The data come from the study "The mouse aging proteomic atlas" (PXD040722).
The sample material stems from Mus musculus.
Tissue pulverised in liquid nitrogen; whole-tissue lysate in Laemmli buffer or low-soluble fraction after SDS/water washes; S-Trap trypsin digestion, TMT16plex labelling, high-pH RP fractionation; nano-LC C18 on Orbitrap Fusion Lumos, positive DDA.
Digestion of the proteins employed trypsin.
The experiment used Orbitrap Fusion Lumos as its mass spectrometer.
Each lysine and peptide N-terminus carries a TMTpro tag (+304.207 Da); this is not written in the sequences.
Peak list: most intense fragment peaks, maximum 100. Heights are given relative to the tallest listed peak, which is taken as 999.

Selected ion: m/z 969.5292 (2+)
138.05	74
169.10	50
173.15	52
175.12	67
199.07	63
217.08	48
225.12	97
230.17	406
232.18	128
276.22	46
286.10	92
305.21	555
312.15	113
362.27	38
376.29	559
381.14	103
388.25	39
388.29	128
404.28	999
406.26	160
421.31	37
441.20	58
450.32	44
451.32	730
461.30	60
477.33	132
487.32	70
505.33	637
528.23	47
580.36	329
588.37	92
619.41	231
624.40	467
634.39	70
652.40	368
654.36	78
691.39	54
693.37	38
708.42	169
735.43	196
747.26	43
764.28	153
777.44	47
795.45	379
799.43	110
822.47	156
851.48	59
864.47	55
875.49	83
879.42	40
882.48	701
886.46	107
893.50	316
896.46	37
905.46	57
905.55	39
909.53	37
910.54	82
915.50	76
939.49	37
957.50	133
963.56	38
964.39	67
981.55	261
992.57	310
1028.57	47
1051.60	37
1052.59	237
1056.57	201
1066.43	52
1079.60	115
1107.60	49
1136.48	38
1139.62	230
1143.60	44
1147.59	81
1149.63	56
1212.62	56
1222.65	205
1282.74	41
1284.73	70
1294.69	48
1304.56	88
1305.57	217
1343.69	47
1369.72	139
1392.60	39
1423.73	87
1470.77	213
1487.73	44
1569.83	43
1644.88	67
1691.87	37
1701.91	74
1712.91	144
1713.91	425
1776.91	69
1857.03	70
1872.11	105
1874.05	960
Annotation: 451.32 y_1, 580.36 y_2, 708.42 y_3, 795.45 y_4, 882.48 y_5, 981.55 y_6, 1052.59 y_7, 1139.62 y_8, 404.28 b_1, 505.33 b_2, 652.40 b_3, 799.43 b_4, 886.46 b_5, 957.50 b_6, 1056.57 b_7, 1143.60 b_8, 1487.73 b_11, 691.39 y_3-NH3, 777.44 y_4-H2O, 864.47 y_5-H2O, 1222.65 y_9-CH4SO, 1369.72 y_10-CH4SO, 1470.77 y_11-CH4SO, 487.32 b_2-H2O, 634.39 b_3-H2O, 735.43 b_4-CH4SO, 822.47 b_5-CH4SO, 893.50 b_6-CH4SO, 939.49 b_6-H2O, 992.57 b_7-CH4SO, 1079.60 b_8-CH4SO, 1212.62 b_9-H2O, 1294.69 b_10-CH4SO, 1423.73 b_11-CH4SO, 376.29 a_1, 477.33 a_2, 624.40 a_3, 1028.57 a_7, 305.21 intact tag
Best hit: VTFM[+15.9949]SAVSSQEK (confidence 99%)
Mods: oxidation on M4
Formula: C72[13C]14H142N16[15N]4O27S
Theoretical neutral mass: 1937.0425 Da
Matched intensity: 62%
Bond coverage: 11 of 11
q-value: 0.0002
Source protein: Leucyl-cystinyl aminopeptidase (Lnpep, Q8C129)
Taxon: Mus musculus
Neutral mass: 1937.044 Da
Stretches of unproven order: none